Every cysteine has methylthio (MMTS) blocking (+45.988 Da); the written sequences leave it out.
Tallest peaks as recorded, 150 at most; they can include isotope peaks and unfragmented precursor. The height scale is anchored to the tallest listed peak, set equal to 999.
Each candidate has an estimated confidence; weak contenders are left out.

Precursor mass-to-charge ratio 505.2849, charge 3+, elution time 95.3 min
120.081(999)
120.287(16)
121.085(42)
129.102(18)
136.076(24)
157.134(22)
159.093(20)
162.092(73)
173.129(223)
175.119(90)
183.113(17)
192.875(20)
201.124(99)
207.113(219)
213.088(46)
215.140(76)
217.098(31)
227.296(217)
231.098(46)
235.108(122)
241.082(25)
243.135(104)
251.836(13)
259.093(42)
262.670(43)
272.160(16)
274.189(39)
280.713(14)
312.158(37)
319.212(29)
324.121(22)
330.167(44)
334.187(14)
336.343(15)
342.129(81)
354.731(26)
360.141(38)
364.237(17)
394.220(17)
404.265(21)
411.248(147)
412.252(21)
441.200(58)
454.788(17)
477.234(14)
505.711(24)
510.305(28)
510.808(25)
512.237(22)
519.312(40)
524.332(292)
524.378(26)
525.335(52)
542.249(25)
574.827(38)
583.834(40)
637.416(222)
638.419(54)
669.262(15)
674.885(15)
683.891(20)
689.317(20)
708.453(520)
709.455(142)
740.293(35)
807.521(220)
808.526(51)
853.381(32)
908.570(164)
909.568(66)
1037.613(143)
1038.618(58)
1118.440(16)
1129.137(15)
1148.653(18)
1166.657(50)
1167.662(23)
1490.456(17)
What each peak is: 175.119 y(1) | 274.189 y(2) | 411.248 y(3) | 524.332 y(4) | 262.670 y(4)++ | 637.416 y(5) | 319.212 y(5)++ | 708.453 y(6) | 354.731 y(6)++ | 807.521 y(7) | 404.265 y(7)++ | 908.570 y(8) | 454.788 y(8)++ | 1037.613 y(9) | 519.312 y(9)++ | 1166.657 y(10) | 583.834 y(10)++ | 683.891 y(12)++ | 235.108 b(2) | 477.234 b(4) | 394.220 y(3)-NH3 | 510.305 y(9)-H2O++ | 1148.653 y(10)-H2O | 574.827 y(10)-H2O++ | 674.885 y(12)-H2O++ | 217.098 b(2)-H2O | 689.317 b(6)-H2O | 207.113 a(2) | 173.129 internal SL-CO | 183.113 internal SL-H2O | 201.124 internal SL | 213.088 internal ET-H2O | 215.140 internal LE-CO | 231.098 internal ET | 241.082 internal EE-H2O | 243.135 internal LE | 259.093 internal EE | 272.160 internal TVA | 312.158 internal SLE-H2O | 330.167 internal SLE | 342.129 internal EET-H2O | 360.141 internal EET | 364.237 internal ILH | 120.081 immonium F | 121.085 immonium F 13C | 412.252 y(3) 13C | 510.808 y(9)-H2O++ 13C | 525.335 y(4) 13C | 638.419 y(5) 13C | 709.455 y(6) 13C | 808.526 y(7) 13C | 909.568 y(8) 13C | 1038.618 y(9) 13C | 1167.662 y(10) 13C
Suggested sequence: FSLEETVAILHVR - confident, 99%
PTMs: none | Calculated monoisotopic mass: 1512.8300 Da | Error: +1.9 ppm | Cleavages seen: 12 of 12 | Residues whose order the peaks leave open: none

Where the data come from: Species of origin: Arabidopsis thaliana. Experimental condition: strain: Col-0; material: seedlings, 7-day-old; extract: streptavidin pull-down of biotinylated proteins, on-bead trypsin digest. Proteolysis: trypsin. Setup: Orbitrap Exploris 480, HCD.